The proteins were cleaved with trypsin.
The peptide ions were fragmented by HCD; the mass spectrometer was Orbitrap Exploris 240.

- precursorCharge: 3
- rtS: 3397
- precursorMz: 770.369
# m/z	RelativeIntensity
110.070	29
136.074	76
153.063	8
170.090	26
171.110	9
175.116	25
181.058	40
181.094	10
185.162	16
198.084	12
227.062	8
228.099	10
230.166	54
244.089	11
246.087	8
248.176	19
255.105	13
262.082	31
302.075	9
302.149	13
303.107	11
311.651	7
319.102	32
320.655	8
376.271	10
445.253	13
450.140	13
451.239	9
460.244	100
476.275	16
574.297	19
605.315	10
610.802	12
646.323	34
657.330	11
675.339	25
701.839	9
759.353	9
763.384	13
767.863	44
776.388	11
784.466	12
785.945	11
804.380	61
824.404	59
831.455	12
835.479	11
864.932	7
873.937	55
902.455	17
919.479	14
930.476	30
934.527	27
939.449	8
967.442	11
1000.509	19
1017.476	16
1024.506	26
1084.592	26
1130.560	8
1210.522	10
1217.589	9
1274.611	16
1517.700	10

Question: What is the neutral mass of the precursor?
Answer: 2308.085 Da, which is the difference m/z − 1.00728 multiplied by 3.

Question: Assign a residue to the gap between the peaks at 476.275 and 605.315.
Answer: The residue matching the gap of 129.040 is glutamate (E), residue mass 129.043.

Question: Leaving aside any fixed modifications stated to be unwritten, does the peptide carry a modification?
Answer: Yes, oxidation on M2.

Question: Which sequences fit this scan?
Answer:
1. NM[Oxidation]GMIVINEGSLDGTRETLSR 0.98

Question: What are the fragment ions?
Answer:
y1: 175.116
b2-CH4SO: 198.084
NE internal: 244.089
b3-CH4SO: 255.105
b2: 262.082
b3-NH3: 302.075
GMI internal: 302.149
b3: 319.102
b4: 450.140
y8-H2O++: 451.239
y8++: 460.244
y4: 476.275
y10++: 574.297
y5: 605.315
y12++: 646.323
y13-H2O++: 701.839
y14-NH3++: 759.353
y14++: 767.863
y15++: 824.404
y16-H2O++: 864.932
y16++: 873.937
y8-NH3: 902.455
y8: 919.479
y17++: 930.476
y9-NH3: 1017.476
y19++: 1024.506
y10-NH3: 1130.560
y11-NH3: 1217.589
y12-NH3: 1274.611
y14-NH3: 1517.700

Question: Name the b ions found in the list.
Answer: b2, b3 and b4.